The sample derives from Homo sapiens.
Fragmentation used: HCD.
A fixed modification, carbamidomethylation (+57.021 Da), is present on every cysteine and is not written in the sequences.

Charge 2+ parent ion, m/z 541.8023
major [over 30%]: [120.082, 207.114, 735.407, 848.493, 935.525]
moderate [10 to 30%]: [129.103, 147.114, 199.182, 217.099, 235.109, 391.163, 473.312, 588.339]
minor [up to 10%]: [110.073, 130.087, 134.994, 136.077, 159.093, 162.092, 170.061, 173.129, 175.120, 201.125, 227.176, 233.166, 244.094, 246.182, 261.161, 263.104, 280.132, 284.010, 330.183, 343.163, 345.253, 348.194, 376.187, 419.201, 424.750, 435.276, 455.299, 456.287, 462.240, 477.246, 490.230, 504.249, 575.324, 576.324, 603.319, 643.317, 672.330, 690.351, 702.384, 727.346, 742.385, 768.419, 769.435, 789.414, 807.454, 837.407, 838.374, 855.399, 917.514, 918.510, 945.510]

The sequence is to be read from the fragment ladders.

Since the precursor at m/z 541.8023 has charge 2+, its neutral mass is 1081.590 Da.

The y series goes from the C-terminus, and its starting value is water plus a proton (19.018):
y1 147.114: +128.096 = K
y2 246.182: +99.068 = V
y3 345.253: +99.071 = V
y4 473.312: +128.059 = Q
y5 588.339: +115.027 = D
y6 735.407: +147.068 = F
y7 848.493: +113.086 = L/I
y8 935.525: +87.032 = S
The gap from the last y ion to the whole peptide (MH+) is 147.07, which corresponds to F

b series, reading in from the N-terminus, initial value a proton (1.007):
b2 235.109: +234.102 = possibly A + Y, or F + S, or H + P (order not shown)
b3 348.194: +113.085 = L/I

The peptide in the match is FSLFDQVVK, at 1081.581 Da by calculation. Caveat: nothing in these steps tells L from I.

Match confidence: 99%
Assigned peaks:
147.114  y1
246.182  y2
345.253  y3
473.312  y4
588.339  y5
735.407  y6
848.493  y7
424.750  y7++
935.525  y8
235.109  b2
348.194  b3
129.103  y1-H2O
130.087  y1-NH3
455.299  y4-H2O
456.287  y4-NH3
917.514  y8-H2O
217.099  b2-H2O
330.183  b3-H2O
207.114  a2
173.129  SL-CO internal
201.125  SL internal
233.166  LF-CO internal
244.094  DQ internal
261.161  LF internal
263.104  FD internal
343.163  DQV internal
376.187  LFD internal
391.163  FDQ internal
490.230  FDQV internal
504.249  LFDQ internal
120.082  Imm-F
918.510  y8-H2O M+1